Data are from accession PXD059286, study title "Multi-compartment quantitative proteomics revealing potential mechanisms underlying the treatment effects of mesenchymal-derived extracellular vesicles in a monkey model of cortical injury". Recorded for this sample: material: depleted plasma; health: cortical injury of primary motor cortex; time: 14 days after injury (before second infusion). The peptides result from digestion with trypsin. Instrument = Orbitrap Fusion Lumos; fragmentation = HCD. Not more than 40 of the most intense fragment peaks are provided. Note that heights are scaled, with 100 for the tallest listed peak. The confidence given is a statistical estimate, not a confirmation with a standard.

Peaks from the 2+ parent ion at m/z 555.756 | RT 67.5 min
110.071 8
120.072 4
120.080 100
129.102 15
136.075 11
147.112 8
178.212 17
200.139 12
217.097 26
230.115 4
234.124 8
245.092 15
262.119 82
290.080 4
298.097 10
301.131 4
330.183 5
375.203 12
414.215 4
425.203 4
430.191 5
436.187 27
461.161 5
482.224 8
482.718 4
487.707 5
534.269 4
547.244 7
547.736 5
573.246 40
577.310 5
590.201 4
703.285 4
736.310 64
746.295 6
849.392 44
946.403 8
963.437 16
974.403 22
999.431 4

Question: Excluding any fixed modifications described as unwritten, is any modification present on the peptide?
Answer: Yes. The peptide carries the following: carbamidomethylation on C6.

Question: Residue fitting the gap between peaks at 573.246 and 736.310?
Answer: The interval measures 163.064 and matches tyrosine (Y), residue mass 163.063.

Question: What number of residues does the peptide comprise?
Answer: Its length is 8 residues.

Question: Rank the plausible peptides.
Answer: FNIYHC[+57.0215]EK
Match probability: 99%

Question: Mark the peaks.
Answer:
120.080	imm(F)
262.119	b(2)
736.310	y(5)
849.392	y(6)
573.246	y(4)
436.187	y(3)
963.437	y(7)
129.102	y(1)-H2O
245.092	b(2)-NH3
375.203	b(3)
136.075	imm(Y)
298.097	int(HC[+57.0215])
110.071	imm(H)
482.224	y(7)(2+)
147.112	y(1)
234.124	a(2)
547.244	precursor-NH3(2+)
461.161	int(YHC[+57.0215])
425.203	y(6)(2+)
590.201	int(YHC[+57.0215]E)
301.131	int(YH)
290.080	int(C[+57.0215]E)
414.215	int(IYH)

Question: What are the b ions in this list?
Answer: b2 and b3.

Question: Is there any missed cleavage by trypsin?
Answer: No missed cleavages.

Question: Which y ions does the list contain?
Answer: y1, y3, y4, y5, y6 and y7.